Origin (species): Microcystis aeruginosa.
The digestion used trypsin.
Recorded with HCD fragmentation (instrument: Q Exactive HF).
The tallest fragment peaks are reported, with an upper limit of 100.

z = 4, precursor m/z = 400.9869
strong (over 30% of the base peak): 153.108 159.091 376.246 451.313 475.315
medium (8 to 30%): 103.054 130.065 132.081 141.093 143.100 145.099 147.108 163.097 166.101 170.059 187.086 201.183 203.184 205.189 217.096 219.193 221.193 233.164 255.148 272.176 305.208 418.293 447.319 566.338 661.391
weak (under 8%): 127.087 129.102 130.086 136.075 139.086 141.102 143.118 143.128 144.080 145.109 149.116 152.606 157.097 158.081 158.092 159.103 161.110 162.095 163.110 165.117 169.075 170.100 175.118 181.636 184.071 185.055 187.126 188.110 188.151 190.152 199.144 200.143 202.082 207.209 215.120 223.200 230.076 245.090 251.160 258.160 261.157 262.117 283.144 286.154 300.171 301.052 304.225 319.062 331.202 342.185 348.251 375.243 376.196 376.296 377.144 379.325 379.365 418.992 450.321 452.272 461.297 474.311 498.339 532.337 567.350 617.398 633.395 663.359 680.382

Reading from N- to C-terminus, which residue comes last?
K, that is, lysine.

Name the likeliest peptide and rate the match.
* (itraq8)-AVWLFNDK(itraq8) (98%)

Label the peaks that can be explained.
m/z 159.091: imm W
m/z 305.208: whole tag
m/z 348.251: a1+
m/z 376.246: b1+
m/z 377.144: FND internal
m/z 447.319: a2+
m/z 451.313: y1+
m/z 475.315: b2+
m/z 566.338: y2+
m/z 633.395: a3+
m/z 661.391: b3+
m/z 663.359: y3-NH3+
m/z 680.382: y3+

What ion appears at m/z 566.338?
mz=566.338; ion=y2+; description=the last 2 residues (DK), charge 1+

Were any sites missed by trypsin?
No site was missed.

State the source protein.
Uncharacterized protein (MAE_45800, B0JUF4), residues 62 to 69.

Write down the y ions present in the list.
y1, y2 and y3.